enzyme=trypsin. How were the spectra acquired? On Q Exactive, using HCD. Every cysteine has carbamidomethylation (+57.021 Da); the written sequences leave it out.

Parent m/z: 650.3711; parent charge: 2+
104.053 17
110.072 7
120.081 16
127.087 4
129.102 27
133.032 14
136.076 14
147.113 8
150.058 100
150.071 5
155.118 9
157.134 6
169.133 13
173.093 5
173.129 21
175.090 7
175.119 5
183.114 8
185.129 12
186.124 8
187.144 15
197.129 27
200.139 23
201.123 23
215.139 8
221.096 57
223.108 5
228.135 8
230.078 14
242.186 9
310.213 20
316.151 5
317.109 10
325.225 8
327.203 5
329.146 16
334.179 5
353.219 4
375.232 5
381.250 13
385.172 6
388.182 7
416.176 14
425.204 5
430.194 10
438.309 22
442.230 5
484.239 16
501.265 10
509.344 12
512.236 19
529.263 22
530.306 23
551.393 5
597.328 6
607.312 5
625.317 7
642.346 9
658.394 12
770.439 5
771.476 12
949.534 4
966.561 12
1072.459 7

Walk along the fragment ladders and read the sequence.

The precursor at m/z 650.3711 with charge 2+ has a neutral mass of 1298.728 Da.

Starting from water plus a proton (19.018), the y series reads from the C-terminus:
y1 150.058: +131.040 = M
y2 221.096: +71.038 = A
y3 334.179: +113.083 = L/I
y5 530.306: +196.127 = a gap that may be P + V (this step gives no order)
y6 658.394: +128.088 = K
y7 771.476: +113.082 = L/I
Final y -> MH+: 528.26 = a stretch of undetermined residues

b series, N-terminal end first, starting from the mass of a proton (1.007):
b2 201.123: +200.116 = a gap that may be L/I + S, or T + V (this step gives no order)
b3 316.151: +115.028 = D
b4 430.194: +114.043 = N
b5 529.263: +99.069 = V
b6 642.346: +113.083 = L/I
b7 770.439: +128.093 = K
b9 966.561: +196.122 = a gap that may be P + V (this step gives no order)
The gap from the last b ion to the whole peptide (MH+, less water) is 315.16, which corresponds to a stretch of undetermined residues

Combined: {200.116}DNVLK{196.122}LAM. These steps give only the mass of each gap. Any L could be I.

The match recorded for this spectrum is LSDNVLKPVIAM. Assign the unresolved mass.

Gap 200.116 -> LS (200.116)
Gap 196.122 -> PV (196.121)
Calculated mass 1298.727 Da; observed 1298.728 Da.

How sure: 0.99
Fragment matches: y1 at 150.058; y2 at 221.096; PV internal at 197.129; y5 at 530.306; b2 at 201.123; b5 at 529.263; VLKP internal at 438.309; a2 at 173.129; PVI internal at 310.213; b5-NH3 at 512.236; imm M at 104.053; DNV internal at 329.146; DN internal at 230.078; SDNV internal at 416.176; PV-CO internal at 169.133; PVIA internal at 381.250; IA internal at 185.129; b9 at 966.561; y7 at 771.476; y6 at 658.394; b4 at 430.194; a5 at 501.265; SDN internal at 317.109; LK internal at 242.186; b6 at 642.346; KPV internal at 325.225; b2-H2O at 183.114; b6-NH3 at 625.317; IA-CO internal at 157.134; NVL internal at 327.203; b3 at 316.151; y3 at 334.179; b7 at 770.439; DNVL internal at 442.230; b9-NH3 at 949.534